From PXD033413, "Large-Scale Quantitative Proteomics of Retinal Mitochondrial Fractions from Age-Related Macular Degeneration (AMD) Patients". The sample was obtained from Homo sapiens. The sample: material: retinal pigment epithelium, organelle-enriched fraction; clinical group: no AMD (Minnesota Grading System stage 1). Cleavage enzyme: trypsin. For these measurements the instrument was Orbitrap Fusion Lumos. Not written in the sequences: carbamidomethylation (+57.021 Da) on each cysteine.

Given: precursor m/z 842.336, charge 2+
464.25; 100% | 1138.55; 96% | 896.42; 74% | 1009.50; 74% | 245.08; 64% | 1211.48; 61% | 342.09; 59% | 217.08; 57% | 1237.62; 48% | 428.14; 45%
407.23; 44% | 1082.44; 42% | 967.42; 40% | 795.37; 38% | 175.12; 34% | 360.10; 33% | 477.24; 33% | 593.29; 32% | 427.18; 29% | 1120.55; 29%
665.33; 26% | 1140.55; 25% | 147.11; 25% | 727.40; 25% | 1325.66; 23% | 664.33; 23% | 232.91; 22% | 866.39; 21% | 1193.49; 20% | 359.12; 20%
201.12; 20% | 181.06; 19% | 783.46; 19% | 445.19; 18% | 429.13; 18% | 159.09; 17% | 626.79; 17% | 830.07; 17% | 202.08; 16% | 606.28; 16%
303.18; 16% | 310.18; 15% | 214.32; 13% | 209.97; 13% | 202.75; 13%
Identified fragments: 147.11 y1, 477.24 y4, 606.28 y5, 967.42 y8, 1082.44 y9, 1211.48 y10, 245.08 b2, 360.10 b3, 342.09 b3-H2O, 217.08 a2, 159.09 immonium W
First choice: EDDIEDTMEESGWK
Assignment confidence: 99%
Modified residues: none | Calculated mass: 1682.6618 Da | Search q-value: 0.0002 | Source protein: Transmembrane 9 superfamily member 4 (TM9SF4, Q92544) | Organism: Homo sapiens | Precursor neutral mass: 1682.657 Da
Another precursor seems to contribute: DENSVELTMAEGPYK (2+, m/z 841.88): 359.12 b3, 407.23 y3, 464.25 y4, 593.29 y5, 664.33 y6, 795.37 y7, 896.42 y8, 1009.50 y9, 1138.55 y10